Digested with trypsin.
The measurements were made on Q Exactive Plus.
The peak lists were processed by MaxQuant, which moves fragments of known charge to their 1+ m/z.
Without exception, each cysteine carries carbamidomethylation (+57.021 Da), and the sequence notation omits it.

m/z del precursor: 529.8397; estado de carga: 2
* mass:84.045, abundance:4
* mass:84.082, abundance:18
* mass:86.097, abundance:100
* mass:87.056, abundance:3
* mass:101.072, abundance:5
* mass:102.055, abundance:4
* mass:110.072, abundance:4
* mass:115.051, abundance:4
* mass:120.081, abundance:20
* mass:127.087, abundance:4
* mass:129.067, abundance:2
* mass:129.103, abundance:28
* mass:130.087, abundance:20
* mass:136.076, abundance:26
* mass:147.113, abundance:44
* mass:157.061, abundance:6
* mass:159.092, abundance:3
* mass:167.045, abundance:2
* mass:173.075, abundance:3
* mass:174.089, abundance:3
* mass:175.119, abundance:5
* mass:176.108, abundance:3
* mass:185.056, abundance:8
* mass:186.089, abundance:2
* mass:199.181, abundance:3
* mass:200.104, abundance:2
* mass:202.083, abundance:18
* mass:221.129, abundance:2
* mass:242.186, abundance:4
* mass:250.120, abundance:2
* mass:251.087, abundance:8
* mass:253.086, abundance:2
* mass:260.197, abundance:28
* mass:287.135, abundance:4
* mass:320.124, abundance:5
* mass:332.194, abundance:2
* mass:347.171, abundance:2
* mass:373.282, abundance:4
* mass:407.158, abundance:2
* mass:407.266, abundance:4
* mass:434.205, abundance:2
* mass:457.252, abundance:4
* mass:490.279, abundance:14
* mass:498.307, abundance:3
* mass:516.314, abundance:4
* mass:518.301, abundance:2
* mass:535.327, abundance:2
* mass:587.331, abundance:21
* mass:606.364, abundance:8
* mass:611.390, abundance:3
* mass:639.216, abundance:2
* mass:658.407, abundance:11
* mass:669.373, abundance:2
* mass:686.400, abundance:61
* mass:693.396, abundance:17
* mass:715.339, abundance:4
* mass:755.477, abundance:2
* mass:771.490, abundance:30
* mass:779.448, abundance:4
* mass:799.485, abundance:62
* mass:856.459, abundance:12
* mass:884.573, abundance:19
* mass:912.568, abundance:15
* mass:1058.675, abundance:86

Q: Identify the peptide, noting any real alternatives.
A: RIGYPVIIK 0.99

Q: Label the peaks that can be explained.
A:
147.113 → y1
260.197 → y2
373.282 → y3
490.279 → b4
587.331 → b5
686.400 → b6
799.485 → b7
912.568 → b8
129.103 → y1-H2O
130.087 → y1-NH3
242.186 → y2-H2O
669.373 → b6-NH3
658.407 → a6
771.490 → a7
884.573 → a8
1058.675 → parent
84.082 → imm. K-NH3
86.097 → imm. L/I
136.076 → imm. Y

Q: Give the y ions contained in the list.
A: y1, y2 and y3.